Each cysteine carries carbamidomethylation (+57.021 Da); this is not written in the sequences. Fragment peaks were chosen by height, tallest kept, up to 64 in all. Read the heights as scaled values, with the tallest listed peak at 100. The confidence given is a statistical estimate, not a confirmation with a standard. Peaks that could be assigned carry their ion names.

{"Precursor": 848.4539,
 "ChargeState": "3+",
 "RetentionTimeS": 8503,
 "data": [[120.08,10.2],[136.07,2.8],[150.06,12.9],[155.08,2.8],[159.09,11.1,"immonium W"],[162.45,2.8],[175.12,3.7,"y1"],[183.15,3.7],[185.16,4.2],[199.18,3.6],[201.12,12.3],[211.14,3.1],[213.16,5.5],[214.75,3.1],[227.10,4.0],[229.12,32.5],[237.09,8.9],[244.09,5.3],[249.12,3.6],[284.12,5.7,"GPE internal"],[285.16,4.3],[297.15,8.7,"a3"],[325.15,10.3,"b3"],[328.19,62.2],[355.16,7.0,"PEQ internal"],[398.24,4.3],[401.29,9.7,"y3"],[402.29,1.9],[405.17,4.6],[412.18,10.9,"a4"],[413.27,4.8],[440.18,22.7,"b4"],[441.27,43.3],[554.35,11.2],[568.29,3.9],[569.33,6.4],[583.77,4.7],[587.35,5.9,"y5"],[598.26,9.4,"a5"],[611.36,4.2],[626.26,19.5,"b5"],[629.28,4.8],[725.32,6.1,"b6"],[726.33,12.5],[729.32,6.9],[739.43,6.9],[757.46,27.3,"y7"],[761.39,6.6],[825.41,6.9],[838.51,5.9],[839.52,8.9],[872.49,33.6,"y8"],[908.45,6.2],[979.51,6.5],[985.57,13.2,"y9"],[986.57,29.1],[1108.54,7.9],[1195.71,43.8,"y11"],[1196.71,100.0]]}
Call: (-17.03)-QNVDWVVIGPEQPLIDGLADILR
P(correct): 0.99
Formula: C116H183N29O35 | Monoisotopic mass: 2542.3431 Da | Precursor mass error: -1.3 ppm | Matched intensity: 34% | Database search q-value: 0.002 | Taxon: Staphylococcus aureus | Observed mass: 2542.340 Da

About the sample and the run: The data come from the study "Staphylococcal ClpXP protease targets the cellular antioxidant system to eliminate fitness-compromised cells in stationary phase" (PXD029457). Sample origin: Staphylococcus aureus. Enzyme used for proteolysis: trypsin. For these measurements the instrument was Orbitrap Fusion Lumos.